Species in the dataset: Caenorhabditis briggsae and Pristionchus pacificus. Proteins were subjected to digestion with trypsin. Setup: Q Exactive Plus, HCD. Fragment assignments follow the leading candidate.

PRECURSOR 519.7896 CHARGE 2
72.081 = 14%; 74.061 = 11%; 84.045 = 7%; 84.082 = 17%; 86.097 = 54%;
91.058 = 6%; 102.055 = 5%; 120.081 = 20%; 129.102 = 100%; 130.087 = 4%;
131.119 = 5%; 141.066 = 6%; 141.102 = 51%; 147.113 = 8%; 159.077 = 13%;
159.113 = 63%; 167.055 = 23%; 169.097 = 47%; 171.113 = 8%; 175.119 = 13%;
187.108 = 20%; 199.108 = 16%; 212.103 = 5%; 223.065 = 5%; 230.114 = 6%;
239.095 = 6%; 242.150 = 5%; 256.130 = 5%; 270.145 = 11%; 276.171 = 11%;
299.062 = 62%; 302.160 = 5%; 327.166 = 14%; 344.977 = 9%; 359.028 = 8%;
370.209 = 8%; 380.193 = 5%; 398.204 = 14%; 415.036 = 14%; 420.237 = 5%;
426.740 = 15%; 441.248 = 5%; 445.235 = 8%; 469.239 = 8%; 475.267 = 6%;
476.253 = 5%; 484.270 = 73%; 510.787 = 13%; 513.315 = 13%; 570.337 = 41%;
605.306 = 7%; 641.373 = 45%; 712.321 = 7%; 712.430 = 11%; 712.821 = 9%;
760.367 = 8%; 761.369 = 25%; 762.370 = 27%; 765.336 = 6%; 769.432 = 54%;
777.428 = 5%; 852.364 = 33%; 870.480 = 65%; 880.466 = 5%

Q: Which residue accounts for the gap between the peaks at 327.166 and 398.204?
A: The gap equals 71.038 and corresponds to alanine (A), which has a residue mass of 71.037.

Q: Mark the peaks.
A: 175.119 y1 +R, 513.315 y4 +PQL, 570.337 y5 +G, 641.373 y6 +A, 769.432 y8 +GA, 870.480 y9 +T, 484.270 y10 2+ +P, 169.097 b2 +AP, 270.145 b3 +T, 327.166 b4 +G, 398.204 b5 +A, 469.239 b6 +A, 426.740 y9-H2O 2+, 475.267 y10-H2O 2+, 380.193 b5-H2O, 605.306 b8-H2O, 141.102 a2, 242.150 a3, 370.209 a5, 441.248 a6, 510.787 parent-H2O 2+, 141.066 int TG-H2O, 159.077 int TG, 171.113 int PT-CO, 199.108 int PT, 212.103 int TGA-H2O, 230.114 int TGA, 256.130 int PTG, 74.061 immonium T, 84.045 immonium Q-NH3, 86.097 immonium L/I

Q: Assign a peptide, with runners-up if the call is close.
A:
1. APTGAAGPQLR - near certain

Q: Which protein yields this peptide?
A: Uncharacterized protein (WBGene00278539, A0A2A6CIP4, Pristionchus pacificus), residues 13 to 23.